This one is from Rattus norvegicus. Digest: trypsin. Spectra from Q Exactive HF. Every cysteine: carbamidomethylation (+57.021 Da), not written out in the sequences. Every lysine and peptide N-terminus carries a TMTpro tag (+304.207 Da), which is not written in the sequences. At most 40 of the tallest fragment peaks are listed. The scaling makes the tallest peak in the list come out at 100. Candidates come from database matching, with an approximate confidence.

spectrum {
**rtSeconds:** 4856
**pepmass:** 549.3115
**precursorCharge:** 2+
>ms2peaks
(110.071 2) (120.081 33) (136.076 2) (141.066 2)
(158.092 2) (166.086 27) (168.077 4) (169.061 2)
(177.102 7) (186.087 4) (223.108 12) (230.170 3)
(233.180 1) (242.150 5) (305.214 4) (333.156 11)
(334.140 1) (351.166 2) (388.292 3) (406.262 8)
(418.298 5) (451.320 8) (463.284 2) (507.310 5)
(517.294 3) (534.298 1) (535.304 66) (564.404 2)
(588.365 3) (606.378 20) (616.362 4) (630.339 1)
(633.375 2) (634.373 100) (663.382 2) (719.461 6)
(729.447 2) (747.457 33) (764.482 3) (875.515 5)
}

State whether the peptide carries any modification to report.
No, nothing to report.

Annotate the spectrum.
- 166.09: y1
- 223.11: y2
- 351.17: y3
- 406.26: b1
- 535.30: b2
- 634.37: b3
- 747.46: b4
- 875.52: b5
- 333.16: y3-H2O
- 334.14: y3-NH3
- 517.29: b2-H2O
- 616.36: b3-H2O
- 729.45: b4-H2O
- 507.31: a2
- 606.38: a3
- 719.46: a4
- 158.09: QG-CO internal
- 186.09: QG internal
- 242.15: LQ internal
- 120.08: immonium F
- 305.21: whole tag

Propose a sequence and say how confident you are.
TEVLQGF
Reliability: 99%
Other possibilities: n/a

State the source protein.
Rap1 GTPase-activating protein (Rap1gap, A0A8I5ZN32), residues 649 to 655.

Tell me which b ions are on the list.
b1, b2, b3, b4 and b5.

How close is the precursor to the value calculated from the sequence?
theoretical_mz=549.3117; error=-0.4 ppm.